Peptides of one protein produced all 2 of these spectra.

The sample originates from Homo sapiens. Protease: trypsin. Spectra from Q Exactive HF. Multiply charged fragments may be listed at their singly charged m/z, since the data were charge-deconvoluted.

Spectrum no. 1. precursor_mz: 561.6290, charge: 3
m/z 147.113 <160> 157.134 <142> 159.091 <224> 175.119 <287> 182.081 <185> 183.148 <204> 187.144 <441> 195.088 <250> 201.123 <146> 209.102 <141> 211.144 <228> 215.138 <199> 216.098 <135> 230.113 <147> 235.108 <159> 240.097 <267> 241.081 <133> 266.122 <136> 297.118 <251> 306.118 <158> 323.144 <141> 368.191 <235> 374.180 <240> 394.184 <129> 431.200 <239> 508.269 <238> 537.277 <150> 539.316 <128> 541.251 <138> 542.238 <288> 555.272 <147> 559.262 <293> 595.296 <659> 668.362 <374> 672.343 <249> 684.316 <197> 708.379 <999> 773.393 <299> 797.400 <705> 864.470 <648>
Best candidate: IPLSQEEITLQGHAF
Match probability: 0.99
Peaks accounted for:
m/z 374.180: y3
m/z 431.200: y4
m/z 559.262: y5
m/z 672.343: y6
m/z 773.393: y7
m/z 508.269: y9^2
m/z 211.144: b2
m/z 539.316: b5
m/z 668.362: b6
m/z 797.400: b7
m/z 542.238: y5-NH3
m/z 183.148: a2
m/z 266.122: int. GHA
m/z 323.144: int. QGH
m/z 394.184: int. QGHA
m/z 555.272: int. PLSQE
m/z 684.316: int. PLSQEE

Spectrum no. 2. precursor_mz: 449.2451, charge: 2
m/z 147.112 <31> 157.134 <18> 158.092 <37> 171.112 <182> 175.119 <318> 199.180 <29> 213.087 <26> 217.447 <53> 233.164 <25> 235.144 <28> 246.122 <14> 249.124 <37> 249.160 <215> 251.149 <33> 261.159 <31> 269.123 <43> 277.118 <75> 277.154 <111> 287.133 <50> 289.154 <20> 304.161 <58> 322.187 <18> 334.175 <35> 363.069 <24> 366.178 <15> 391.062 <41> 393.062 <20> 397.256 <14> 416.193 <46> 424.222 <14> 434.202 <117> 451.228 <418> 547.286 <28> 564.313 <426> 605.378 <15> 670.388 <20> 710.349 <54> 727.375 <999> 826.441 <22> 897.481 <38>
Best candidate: AVYLFER
Match probability: 0.99
Peaks accounted for:
m/z 175.119: y1
m/z 304.161: y2
m/z 451.228: y3
m/z 564.313: y4
m/z 727.375: y5
m/z 826.441: y6
m/z 171.112: b2
m/z 334.175: b3
m/z 158.092: y1-NH3
m/z 287.133: y2-NH3
m/z 434.202: y3-NH3
m/z 547.286: y4-NH3
m/z 710.349: y5-NH3
m/z 897.481: precursor
m/z 233.164: int. LF-CO
m/z 249.124: int. FE-CO
m/z 249.160: int. YL-CO
m/z 261.159: int. LF
m/z 277.118: int. FE
m/z 277.154: int. YL
m/z 424.222: int. YLF

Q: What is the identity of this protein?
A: Methylcrotonoyl-CoA carboxylase subunit alpha, mitochondrial (MCCC1, Q96RQ3).

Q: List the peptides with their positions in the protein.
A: AVYLFER (268-274), IPLSQEEITLQGHAF (368-382).

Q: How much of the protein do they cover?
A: They account for 22 of the protein's 725 residues (3%).